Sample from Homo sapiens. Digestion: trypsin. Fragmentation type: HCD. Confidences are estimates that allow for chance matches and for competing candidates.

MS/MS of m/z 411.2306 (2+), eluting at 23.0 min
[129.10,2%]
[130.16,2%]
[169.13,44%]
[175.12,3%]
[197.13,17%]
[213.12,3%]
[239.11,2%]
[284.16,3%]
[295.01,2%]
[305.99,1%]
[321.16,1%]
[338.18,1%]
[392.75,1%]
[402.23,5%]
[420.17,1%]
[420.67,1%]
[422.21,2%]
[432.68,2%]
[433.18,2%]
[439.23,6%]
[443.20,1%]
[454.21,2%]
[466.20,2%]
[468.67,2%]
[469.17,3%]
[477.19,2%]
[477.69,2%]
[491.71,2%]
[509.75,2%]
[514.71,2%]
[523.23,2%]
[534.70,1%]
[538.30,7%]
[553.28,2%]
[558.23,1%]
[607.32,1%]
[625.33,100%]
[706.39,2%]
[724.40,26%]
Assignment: PVSVTYR
Estimated confidence: 99%
Runners-up: none found
Cleavages seen: 6 of 6
From protein: WD repeat-containing protein 20 (WDR20, Q8TBZ3)
Residues the ladder does not order: none
Identified fragments: 169.13: a2 | 175.12: y1 | 197.13: b2 | 284.16: b3 | 321.16: y2-NH3 | 338.18: y2 | 402.23: p-H2O 2+ | 422.21: y3-NH3 | 439.23: y3 | 538.30: y4 | 607.32: y5-H2O | 625.33: y5 | 706.39: y6-H2O | 724.40: y6